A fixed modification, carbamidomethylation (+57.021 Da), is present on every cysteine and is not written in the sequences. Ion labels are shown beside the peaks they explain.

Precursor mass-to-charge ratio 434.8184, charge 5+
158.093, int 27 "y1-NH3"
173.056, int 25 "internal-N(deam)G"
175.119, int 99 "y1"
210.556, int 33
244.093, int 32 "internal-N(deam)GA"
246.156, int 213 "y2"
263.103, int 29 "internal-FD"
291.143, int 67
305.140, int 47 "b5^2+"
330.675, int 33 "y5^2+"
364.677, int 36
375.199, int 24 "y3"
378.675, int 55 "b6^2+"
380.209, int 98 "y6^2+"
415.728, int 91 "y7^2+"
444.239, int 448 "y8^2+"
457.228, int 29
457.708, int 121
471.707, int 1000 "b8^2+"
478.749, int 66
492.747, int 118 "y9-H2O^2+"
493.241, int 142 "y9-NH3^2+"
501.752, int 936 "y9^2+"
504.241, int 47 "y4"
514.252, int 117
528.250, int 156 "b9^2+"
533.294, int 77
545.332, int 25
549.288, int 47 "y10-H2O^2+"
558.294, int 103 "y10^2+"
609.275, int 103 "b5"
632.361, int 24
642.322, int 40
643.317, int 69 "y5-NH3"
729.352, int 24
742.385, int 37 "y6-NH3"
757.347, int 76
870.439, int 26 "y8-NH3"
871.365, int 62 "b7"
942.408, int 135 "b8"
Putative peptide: ADREHFDALLN(deam)GAVREEAR
Certainty: near certain
Runners-up: none
Modifications: deamidation on N11; Theoretical neutral mass: 2169.0563 Da; Precursor error: -0.3 ppm; Backbone bonds with an ion: 14 of 18; Protein match: Transcription antitermination protein NusB (nusB, Q0K7T8); Protein positions: 72-90; Order not shown by the fragments: A1-H5

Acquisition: The sample was prepared from Cupriavidus necator H16. Recorded for this sample: strain: H16 (DSM 428); genome: GCA_000009285.2; material: whole cells; setting: chemostat steady state; medium: minimal medium, ammonium limitation (fructose carbon source); dilution rate: 0.20 per hour. Proteins were cut into peptides with trypsin. Instrument: Q Exactive HF, HCD.